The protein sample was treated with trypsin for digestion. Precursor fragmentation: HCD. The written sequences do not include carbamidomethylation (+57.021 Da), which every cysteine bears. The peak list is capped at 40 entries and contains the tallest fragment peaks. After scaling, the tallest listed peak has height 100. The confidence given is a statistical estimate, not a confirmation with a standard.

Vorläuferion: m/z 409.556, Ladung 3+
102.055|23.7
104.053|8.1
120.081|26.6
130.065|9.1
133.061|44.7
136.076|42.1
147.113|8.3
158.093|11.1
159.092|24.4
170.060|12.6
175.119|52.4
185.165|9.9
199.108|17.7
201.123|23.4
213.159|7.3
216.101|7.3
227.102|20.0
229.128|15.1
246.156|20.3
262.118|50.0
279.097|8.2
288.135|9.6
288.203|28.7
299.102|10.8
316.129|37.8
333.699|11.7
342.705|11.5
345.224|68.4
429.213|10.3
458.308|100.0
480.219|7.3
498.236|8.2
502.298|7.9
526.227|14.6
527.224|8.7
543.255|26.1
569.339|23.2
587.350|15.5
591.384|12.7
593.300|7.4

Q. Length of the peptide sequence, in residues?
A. Peptide length = 10 residues.

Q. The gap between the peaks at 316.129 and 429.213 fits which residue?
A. The difference is 113.084, which corresponds to leucine or isoleucine (L/I), residue mass 113.084.

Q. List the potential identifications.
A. WELNPEIVAR (99%)

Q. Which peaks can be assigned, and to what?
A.
  458.308 y4
  345.224 y3
  175.119 y1
  316.129 b2
  543.255 b4
  159.092 imm W
  102.055 imm E
  569.339 y5-H2O
  246.156 y2
  227.102 PE internal
  199.108 PE-CO internal
  587.350 y5
  229.128 y2-NH3
  526.227 b4-NH3
  333.699 y6-H2O++
  342.705 y6++
  158.093 y1-NH3
  429.213 b3
  185.165 IV-CO internal
  288.135 a2
  213.159 IV internal

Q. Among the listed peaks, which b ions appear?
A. b2, b3 and b4.

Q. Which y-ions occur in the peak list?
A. y1, y2, y3, y4, y5 and y6.

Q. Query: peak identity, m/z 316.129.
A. The ion b2 gives the peak at m/z 316.129; it corresponds to the first 2 residues (WE), charge 1+.

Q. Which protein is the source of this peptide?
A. Large ribosomal subunit protein bL9m (MRPL9, Q9BYD2), residues 182 to 191.